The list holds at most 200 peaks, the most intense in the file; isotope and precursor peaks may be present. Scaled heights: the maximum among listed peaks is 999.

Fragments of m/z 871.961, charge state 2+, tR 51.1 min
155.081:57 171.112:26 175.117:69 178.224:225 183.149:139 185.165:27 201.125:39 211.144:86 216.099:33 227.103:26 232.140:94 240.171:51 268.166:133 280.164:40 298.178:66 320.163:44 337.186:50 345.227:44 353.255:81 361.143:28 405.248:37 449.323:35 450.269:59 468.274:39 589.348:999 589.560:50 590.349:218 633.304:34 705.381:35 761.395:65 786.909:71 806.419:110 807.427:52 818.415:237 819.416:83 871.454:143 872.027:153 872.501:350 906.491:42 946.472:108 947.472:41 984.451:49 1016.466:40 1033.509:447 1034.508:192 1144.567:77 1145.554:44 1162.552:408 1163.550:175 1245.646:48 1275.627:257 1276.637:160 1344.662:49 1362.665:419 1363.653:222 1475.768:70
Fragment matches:
int. GP: 155.081
b2: 171.112
y1: 175.117
int. PL-CO: 183.149
int. LS: 201.125
int. PL: 211.144
int. SQ: 216.099
y2: 232.140
a3: 240.171
b3: 268.166
int. PLS-H2O: 280.164
int. PLS: 298.178
y3: 345.227
b5-H2O: 450.269
b5: 468.274
y5: 589.348
y5 isotope: 590.349
y7: 761.395
y15^2+: 786.909
y16-H2O^2+: 806.419
y8: 818.415
y8 isotope: 819.416
y9: 946.472
y9 isotope: 947.472
y10-NH3: 1016.466
y10: 1033.509
y10 isotope: 1034.508
y11: 1162.552
y11 isotope: 1163.550
y12: 1275.627
y12 isotope: 1276.637
y13-H2O: 1344.662
y13: 1362.665
y14: 1475.768
Proposed peptide: IGPLSLESQGGDPFLGR - confident
Mods: none
Monoisotopic mass: 1741.8999 Da
Intensity explained: 73%
Cleavages seen: 13 of 16
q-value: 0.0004
Order taken from the database: I1-G2, G11-D12, P13-F14

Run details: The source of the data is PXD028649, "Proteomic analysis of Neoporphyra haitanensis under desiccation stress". Sampled organism(s): Pyropia haitanensis. The sample: material: thalli; treatment: hydrated (control). The protease used was trypsin. Which instrument and fragmentation? Orbitrap Fusion Lumos and HCD.